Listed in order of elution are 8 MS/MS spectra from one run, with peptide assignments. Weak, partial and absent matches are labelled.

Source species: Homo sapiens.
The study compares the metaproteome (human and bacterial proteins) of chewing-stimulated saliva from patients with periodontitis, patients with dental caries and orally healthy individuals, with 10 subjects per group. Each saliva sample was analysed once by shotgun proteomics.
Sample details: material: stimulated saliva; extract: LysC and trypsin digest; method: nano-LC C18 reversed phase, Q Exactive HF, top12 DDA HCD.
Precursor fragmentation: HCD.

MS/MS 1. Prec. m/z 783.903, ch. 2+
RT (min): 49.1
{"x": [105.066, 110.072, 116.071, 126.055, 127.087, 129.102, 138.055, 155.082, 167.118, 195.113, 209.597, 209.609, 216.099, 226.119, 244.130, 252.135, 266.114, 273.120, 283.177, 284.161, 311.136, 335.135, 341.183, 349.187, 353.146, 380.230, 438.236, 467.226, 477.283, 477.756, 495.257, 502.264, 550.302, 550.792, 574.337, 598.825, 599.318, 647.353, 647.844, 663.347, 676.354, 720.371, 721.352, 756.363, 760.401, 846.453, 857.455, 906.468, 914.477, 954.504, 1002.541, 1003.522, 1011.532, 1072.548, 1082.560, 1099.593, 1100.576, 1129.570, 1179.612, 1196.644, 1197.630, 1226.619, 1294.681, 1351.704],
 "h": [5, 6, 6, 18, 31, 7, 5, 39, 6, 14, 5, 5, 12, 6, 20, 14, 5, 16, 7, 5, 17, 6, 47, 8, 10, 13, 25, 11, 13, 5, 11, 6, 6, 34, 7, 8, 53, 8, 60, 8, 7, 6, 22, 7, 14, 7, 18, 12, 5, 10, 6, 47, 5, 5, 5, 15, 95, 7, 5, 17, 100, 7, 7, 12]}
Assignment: SQGPPPPGKPQ(deam)GPPPQ
Estimated probability: 0.99
Other candidates: none in contention
Modified residues: deamidation on Q11
Residues the ladder does not order: S1-Q2, G8-K9, P10-Q11, P15-Q16
Fragment annotation: {"127.087": "internal-GP-28", "155.082": "internal-GP", "167.118": "internal-PP-28", "195.113": "internal-PP", "216.099": "b2", "226.119": "y2-18", "244.130": "y2", "252.135": "internal-GPP", "273.120": "b3", "283.177": "internal-PGK", "341.183": "y3", "349.187": "internal-GPPP", "353.146": "b4-17", "380.230": "internal-PPGK", "438.236": "y4", "467.226": "b5", "477.283": "internal-PPPGK", "495.257": "y5", "502.264": "y10^2+", "550.792": "y11^2+", "574.337": "internal-PPPPGK", "599.318": "y12^2+", "647.844": "y13^2+", "676.354": "y14^2+", "721.352": "y7", "846.453": "b9", "906.468": "y9", "1003.522": "y10", "1072.548": "b11", "1100.576": "y11", "1129.570": "b12", "1197.630": "y12", "1226.619": "b13", "1294.681": "y13", "1351.704": "y14"}

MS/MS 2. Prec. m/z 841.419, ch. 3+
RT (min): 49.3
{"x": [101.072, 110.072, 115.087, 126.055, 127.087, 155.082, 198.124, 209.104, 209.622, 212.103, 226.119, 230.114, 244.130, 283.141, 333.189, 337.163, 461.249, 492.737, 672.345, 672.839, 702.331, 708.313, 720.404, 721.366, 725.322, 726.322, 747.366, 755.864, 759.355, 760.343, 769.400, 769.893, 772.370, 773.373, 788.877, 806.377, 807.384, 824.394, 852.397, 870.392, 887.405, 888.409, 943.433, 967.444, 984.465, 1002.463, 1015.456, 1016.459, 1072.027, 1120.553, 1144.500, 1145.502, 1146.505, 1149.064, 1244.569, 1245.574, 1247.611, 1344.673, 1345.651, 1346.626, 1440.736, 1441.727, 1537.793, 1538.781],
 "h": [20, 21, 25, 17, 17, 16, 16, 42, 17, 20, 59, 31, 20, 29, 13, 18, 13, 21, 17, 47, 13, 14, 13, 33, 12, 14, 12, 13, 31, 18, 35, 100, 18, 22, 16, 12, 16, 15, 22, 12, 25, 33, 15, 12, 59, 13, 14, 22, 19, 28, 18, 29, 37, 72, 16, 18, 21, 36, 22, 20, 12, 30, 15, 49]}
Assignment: PQGPPQQGGHPPPPQGRPQGPPQQ(deam)G
Estimated probability: 0.35
Other candidates: PQGPPQQGGHPPPPQGRPQ(deam)GPPQQG [0.20]; PQGPPQQGGHPPPPQGRPQGPPQ(deam)QG [0.20]; PQGPPQQGGHPPPPQ(deam)GRPQGPPQQG [0.15]
Localization is not certain.
Fragment annotation (first sequence): {"101.072": "immonium Q", "110.072": "immonium H", "127.087": "internal-GP-28", "155.082": "internal-GP", "198.124": "a2", "226.119": "b2", "283.141": "b3", "492.737": "b10^2+", "672.839": "y13^2+", "721.366": "y14^2+", "747.366": "y22^3+", "769.893": "y15^2+", "772.370": "b8-18", "967.444": "b10-17", "984.465": "b10", "1072.027": "y21^2+", "1120.553": "y22^2+", "1149.064": "y23^2+", "1247.611": "y12", "1344.673": "y13", "1441.727": "y14", "1538.781": "y15"}

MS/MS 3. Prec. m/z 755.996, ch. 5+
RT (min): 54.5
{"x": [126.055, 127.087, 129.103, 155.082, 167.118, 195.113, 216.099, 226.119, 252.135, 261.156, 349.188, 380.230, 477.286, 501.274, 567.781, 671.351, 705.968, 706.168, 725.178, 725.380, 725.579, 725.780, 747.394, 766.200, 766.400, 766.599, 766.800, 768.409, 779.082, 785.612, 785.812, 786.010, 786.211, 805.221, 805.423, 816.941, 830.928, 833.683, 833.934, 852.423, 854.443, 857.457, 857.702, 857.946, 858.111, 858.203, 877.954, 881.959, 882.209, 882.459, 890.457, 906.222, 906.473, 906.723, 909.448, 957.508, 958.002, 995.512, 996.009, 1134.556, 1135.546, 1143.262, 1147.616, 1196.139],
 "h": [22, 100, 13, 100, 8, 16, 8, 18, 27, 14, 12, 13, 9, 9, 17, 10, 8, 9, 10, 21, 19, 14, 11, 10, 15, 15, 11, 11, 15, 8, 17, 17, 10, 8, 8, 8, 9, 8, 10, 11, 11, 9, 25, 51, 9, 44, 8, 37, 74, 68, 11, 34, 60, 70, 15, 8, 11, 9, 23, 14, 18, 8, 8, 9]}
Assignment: GPPPPPGKPQGPPPQGGNKPQGPPPPGKPQGPPPQGDNK at M+1
Estimated probability: 0.35
Other candidates: GPPPPPGKPQGPPPQGGNKPQ(deam)GPPPPGKPQGPPPQGDNK [0.10]
Fragment annotation (first sequence): {"127.087": "a2", "129.103": "y1-18", "155.082": "b2", "252.135": "b3", "261.156": "y2", "349.188": "b4", "380.230": "internal-PPGK", "477.286": "internal-PPPGK", "567.781": "y11^2+", "852.423": "y8", "854.443": "y17^2+", "909.448": "y9", "995.512": "y20^2+", "996.009": "y20^2+ iso1", "1134.556": "y11"}

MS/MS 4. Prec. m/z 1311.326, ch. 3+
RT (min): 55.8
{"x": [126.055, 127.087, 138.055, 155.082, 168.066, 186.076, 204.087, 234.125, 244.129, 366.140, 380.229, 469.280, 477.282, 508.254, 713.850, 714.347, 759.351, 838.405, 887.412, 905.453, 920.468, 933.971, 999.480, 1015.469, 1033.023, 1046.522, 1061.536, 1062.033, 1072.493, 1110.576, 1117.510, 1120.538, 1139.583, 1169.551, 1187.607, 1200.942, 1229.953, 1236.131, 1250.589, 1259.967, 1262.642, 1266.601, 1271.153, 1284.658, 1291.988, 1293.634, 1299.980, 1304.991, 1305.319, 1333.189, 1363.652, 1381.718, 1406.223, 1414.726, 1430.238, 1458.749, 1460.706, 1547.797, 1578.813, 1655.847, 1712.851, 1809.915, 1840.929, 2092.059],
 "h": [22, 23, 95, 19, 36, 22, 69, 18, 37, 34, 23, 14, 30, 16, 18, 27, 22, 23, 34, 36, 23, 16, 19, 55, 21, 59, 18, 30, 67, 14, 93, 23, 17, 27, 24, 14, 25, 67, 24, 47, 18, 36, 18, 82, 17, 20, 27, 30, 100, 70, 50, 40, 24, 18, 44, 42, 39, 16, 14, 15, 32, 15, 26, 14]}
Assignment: GPPQQGGHQQGPPPPPPGKPQGPPPQGGRPQGPPQGQSPQ at M+1
Estimated probability: 0.90
Other candidates: none in contention
Modified residues: none
Residues the ladder does not order: P3-Q5, G6-H8, P17-G18, P20-Q21, P24-Q26, G27-R29, P30-G32, P33-S38, P39-Q40
Fragment annotation: {"127.087": "a2", "155.082": "b2", "234.125": "b3-18", "244.129": "y2", "380.229": "internal-PPGK", "477.282": "internal-PPPGK", "508.254": "b5", "759.351": "b8", "838.405": "y8", "887.412": "b9", "905.453": "y18^2+", "920.468": "b19^2+", "933.971": "y19^2+", "1015.469": "b10", "1033.023": "b21^2+", "1046.522": "y21^2+", "1061.536": "b22^2+", "1062.033": "b22^2+ iso1", "1072.493": "b11", "1110.576": "y22^2+", "1120.538": "y11", "1169.551": "b12", "1187.607": "y24^2+", "1236.131": "y25^2+", "1262.642": "b26-17^2+", "1266.601": "b13", "1271.153": "b26^2+", "1284.658": "y26^2+", "1291.988": "y39^3+", "1304.991": "parent-18^3+", "1305.319": "parent-17^3+", "1333.189": "y27^2+", "1363.652": "b14", "1381.718": "y28^2+", "1406.223": "b29^2+", "1430.238": "y29^2+", "1458.749": "y30^2+", "1460.706": "b15", "1712.851": "y17", "1809.915": "y18", "2092.059": "y21"}

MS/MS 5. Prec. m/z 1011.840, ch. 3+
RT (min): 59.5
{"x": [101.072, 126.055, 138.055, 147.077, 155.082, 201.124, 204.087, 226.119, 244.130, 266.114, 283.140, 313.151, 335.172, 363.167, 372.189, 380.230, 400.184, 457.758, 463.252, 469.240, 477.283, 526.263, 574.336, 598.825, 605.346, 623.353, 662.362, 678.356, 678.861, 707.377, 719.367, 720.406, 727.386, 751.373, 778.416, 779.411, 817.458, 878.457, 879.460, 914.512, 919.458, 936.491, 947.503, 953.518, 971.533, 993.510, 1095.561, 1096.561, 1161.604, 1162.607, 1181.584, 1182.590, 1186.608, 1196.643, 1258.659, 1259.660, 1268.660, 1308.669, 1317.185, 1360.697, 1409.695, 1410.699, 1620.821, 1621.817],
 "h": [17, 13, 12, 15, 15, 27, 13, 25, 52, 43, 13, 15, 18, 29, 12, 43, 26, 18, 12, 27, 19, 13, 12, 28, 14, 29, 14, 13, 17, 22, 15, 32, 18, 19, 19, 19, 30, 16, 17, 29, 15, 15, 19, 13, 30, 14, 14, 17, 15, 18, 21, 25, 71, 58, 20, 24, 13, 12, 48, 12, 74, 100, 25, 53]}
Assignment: SPQSPPGKPQGPPPQGGNQPQGPPPPPGKPQ at M+1
Estimated probability: 0.85
Other candidates: none in contention
Modified residues: none
Residues the ladder does not order: S1-Q3, P6-K8, P9-Q19, P20-Q21, P26-K29
Fragment annotation: {"101.072": "immonium Q", "147.077": "y1", "226.119": "y2-18", "244.130": "y2", "283.140": "internal-PQG", "313.151": "b3", "372.189": "a4", "380.230": "internal-PPGK", "400.184": "b4", "457.758": "y9^2+", "477.283": "internal-PPGKP", "574.336": "internal-PPPPGK", "598.825": "y12^2+", "605.346": "internal-PPGKPQ", "623.353": "y6", "720.406": "y7", "779.411": "b8", "817.458": "y8", "914.512": "y9", "971.533": "y10", "1196.643": "y12", "1268.660": "y26^2+", "1308.669": "y27-17^2+", "1317.185": "y27^2+", "1360.697": "y28^2+"}

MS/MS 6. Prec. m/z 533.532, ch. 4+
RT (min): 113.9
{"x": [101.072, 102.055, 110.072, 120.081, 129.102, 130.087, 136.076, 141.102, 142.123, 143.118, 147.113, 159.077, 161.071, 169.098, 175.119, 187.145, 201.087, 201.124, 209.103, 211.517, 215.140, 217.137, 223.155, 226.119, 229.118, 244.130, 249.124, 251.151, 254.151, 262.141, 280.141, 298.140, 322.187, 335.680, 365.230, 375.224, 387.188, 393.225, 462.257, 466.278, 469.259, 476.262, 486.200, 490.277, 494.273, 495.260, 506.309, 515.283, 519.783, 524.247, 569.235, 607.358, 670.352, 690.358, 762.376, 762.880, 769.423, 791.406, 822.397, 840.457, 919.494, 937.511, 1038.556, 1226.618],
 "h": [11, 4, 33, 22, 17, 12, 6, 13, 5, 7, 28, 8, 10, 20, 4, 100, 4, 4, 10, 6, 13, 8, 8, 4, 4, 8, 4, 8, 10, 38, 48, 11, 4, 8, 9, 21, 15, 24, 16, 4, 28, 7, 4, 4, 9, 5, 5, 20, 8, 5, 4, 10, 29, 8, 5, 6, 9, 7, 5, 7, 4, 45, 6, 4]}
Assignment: (ac)-TLAAHLPAEFTPAVHASLDK
Estimated probability: 0.90
Other candidates: none in contention
Modified residues: acetylation on the N-terminus
Residues the ladder does not order: T1-F10, H15-A16
Fragment annotation: {"102.055": "immonium E", "110.072": "immonium H", "120.081": "immonium F", "129.102": "y1-18", "130.087": "y1-17", "141.102": "internal-PA-28", "147.113": "y1", "159.077": "internal-AS", "169.098": "internal-PA", "201.087": "internal-AE", "201.124": "internal-SL", "209.103": "internal-AH", "223.155": "internal-HL-28", "229.118": "internal-LD", "244.130": "y2-18", "249.124": "internal-FT", "251.151": "internal-HL", "262.141": "y2", "280.141": "internal-AAH", "298.140": "internal-PAE", "322.187": "internal-AHL", "335.680": "y6^2+", "375.224": "y3", "387.188": "internal-ASLD", "393.225": "internal-LAAH", "462.257": "y4", "469.259": "y9^2+", "476.262": "internal-PAVHA", "515.283": "y5-18", "519.783": "y10^2+", "670.352": "y6", "769.423": "y7", "840.457": "y8", "919.494": "y9-18", "937.511": "y9", "1038.556": "y10"}

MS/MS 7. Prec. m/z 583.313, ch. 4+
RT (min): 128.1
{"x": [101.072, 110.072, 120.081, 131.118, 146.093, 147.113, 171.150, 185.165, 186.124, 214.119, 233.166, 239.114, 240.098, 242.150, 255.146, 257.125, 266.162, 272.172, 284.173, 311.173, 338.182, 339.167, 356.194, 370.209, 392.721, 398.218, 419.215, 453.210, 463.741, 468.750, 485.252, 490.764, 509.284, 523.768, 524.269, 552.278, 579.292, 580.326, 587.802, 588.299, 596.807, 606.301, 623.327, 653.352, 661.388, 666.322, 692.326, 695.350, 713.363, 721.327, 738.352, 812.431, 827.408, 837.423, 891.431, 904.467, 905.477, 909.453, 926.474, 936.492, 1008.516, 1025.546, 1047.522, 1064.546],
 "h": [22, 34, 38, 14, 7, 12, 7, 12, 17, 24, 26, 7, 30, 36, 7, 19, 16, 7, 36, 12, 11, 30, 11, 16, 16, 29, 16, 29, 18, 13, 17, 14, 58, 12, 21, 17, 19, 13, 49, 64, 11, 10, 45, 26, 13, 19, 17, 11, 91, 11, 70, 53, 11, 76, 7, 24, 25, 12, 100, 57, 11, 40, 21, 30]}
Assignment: FIHSLDVNVIQQVVDNPQHK
Estimated probability: 0.99
Other candidates: none in contention
Modified residues: none
Residues the ladder does not order: F1-H3, L5-D6, P17-Q18
Fragment annotation: {"101.072": "immonium Q", "110.072": "immonium H", "120.081": "immonium F", "147.113": "y1", "186.124": "internal-VN-28", "214.119": "internal-VN", "233.166": "a2", "242.150": "internal-IQ", "255.146": "y4^2+", "257.125": "internal-QQ", "266.162": "y2-18", "284.173": "y2", "338.182": "internal-IHS", "356.194": "internal-QQV", "370.209": "internal-IQQ", "398.218": "b3", "419.215": "y7^2+", "453.210": "internal-HSLD", "463.741": "b8^2+", "468.750": "y8^2+", "485.252": "b4", "509.284": "y4", "523.768": "y9-18^2+", "524.269": "y9-17^2+", "580.326": "b5-18", "587.802": "y10-18^2+", "588.299": "y10-17^2+", "596.807": "y10^2+", "606.301": "y5-17", "623.327": "y5", "653.352": "y11^2+", "695.350": "b6-18", "713.363": "b6", "721.327": "y6-17", "738.352": "y6", "812.431": "b7", "837.423": "y7", "909.453": "b8-17", "926.474": "b8", "936.492": "y8", "1008.516": "b9-17", "1025.546": "b9", "1047.522": "y9-17", "1064.546": "y9"}

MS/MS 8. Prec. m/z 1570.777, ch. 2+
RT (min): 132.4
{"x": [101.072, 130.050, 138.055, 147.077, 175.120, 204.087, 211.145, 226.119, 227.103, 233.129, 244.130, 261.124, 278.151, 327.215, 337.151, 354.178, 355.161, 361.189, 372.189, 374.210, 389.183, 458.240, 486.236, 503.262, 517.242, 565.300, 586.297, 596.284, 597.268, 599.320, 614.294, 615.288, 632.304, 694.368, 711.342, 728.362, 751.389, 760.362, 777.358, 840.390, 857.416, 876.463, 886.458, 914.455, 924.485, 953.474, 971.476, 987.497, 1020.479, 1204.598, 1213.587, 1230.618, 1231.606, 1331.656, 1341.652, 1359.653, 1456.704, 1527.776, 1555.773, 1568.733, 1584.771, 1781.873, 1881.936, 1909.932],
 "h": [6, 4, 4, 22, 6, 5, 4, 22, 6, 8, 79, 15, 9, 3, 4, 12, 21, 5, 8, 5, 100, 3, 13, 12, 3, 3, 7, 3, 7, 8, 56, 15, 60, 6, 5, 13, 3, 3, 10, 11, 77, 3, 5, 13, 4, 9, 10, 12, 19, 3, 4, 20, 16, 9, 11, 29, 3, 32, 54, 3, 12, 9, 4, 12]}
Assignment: IGRFGYGYGPYQPVPEQPLYPQPYQPQ at M+1
Estimated probability: 0.90
Other candidates: none in contention
Modified residues: none
Residues the ladder does not order: I1-R3, F4-Y6, P10-Q12, P15-E16, P18-L19, P23-Y24
Fragment annotation: {"101.072": "immonium Q", "130.050": "y1-17", "147.077": "y1", "211.145": "internal-PL", "226.119": "y2-18", "227.103": "y2-17", "233.129": "internal-PY-28", "244.130": "y2", "261.124": "internal-PY", "327.215": "b3", "354.178": "y3-18", "355.161": "y3-17", "372.189": "y3", "374.210": "internal-PLY", "389.183": "internal-PYQ", "486.236": "internal-PYQP", "517.242": "y4-18", "565.300": "internal-PEQPL", "599.320": "internal-PLYPQ", "614.294": "internal-PQPYQ", "632.304": "y5", "694.368": "b6", "728.362": "internal-PEQPLY", "751.389": "b7", "760.362": "y6", "840.390": "y7-17", "857.416": "y7", "886.458": "a8", "914.455": "b8", "953.474": "b9-18", "971.476": "b9", "1020.479": "y8", "1213.587": "b11-18", "1230.618": "y10", "1331.656": "a12", "1341.652": "b12-18", "1359.653": "b12", "1456.704": "b13", "1527.776": "a14", "1555.773": "b14", "1584.771": "y13", "1781.873": "b16", "1881.936": "a17", "1909.932": "b17"}